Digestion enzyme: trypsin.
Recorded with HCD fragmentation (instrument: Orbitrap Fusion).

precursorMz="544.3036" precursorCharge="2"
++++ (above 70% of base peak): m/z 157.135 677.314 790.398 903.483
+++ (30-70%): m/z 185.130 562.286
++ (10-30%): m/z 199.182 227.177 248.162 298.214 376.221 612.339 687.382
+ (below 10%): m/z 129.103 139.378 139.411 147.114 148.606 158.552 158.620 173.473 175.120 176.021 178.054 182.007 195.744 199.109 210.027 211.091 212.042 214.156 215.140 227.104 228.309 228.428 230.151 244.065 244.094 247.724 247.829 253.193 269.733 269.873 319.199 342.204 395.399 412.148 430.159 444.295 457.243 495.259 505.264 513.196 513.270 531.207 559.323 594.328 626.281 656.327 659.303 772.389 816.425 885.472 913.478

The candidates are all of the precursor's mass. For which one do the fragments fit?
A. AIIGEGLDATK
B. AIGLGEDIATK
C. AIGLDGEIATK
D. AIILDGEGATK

AIILDGEGATK, labeled D. Matched b and y ions stand at 7 for A, 6 for B, 6 for C and 11 for D.

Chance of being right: 0.99
What each peak is:
y1-H2O	129.103
y1	147.114
a2	157.135
b2	185.130
int(II-CO)	199.182
int(II)	227.177
y2-H2O	230.151
int(GEG)	244.094
y2	248.162
b3	298.214
y3	319.199
int(ILD)	342.204
y4	376.221
y5	505.264
y6	562.286
y7-H2O	659.303
y7	677.314
y8-H2O	772.389
y8	790.398
y9-H2O	885.472
y9	903.483